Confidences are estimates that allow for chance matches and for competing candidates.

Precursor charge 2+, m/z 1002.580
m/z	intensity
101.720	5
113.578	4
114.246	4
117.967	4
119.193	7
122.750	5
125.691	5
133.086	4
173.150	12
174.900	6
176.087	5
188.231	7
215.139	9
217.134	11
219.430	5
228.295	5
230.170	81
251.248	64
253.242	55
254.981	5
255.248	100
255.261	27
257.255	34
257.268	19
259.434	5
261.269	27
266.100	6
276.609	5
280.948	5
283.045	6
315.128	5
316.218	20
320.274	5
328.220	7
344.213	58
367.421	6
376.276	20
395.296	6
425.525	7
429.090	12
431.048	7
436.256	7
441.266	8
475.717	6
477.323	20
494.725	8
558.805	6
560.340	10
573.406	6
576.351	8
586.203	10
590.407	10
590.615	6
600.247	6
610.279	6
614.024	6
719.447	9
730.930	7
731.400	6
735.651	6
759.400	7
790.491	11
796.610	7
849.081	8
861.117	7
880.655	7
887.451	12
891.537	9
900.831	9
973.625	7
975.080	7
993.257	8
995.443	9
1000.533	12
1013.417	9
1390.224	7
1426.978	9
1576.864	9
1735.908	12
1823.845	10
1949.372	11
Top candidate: (+229.16)-NPFGNAGLLTAEITK(+229.16) (very high)
Bonds covered: 11 of 14 | Neutral mass: 2003.145 Da | Order taken from the database: F3-N5, A6-G7
Fragment assignments:
cleaved tag: 230.170
a1: 316.218
b1: 344.213
y1: 376.276
b2: 441.266
y2: 477.323
a3: 560.340
y3: 590.407
y4: 719.447
a5: 731.400
b5: 759.400
y5: 790.491
b7: 887.451
y6: 891.537
b8: 1000.533

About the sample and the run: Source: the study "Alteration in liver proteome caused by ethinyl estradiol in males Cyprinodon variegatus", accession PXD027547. The sample originates from Cyprinodon variegatus. The study asks how the synthetic estrogen ethinyl estradiol changes the liver proteome of adult male sheepshead minnow. Fish were exposed to 100 ng/L ethinyl estradiol or a DMSO solvent control for 7 days. Five pools per treatment, each of three fish, were labelled in one TMT10-plex set and split into 8 fractions. The sample: run type: fraction series; material: liver; sex: male; TMT mix: 5 ethinyl estradiol 100 ng/L pools and 5 solvent control (DMSO) pools; time: 7 days exposure. Digestion was done with trypsin. MS instrument: LTQ Orbitrap Elite.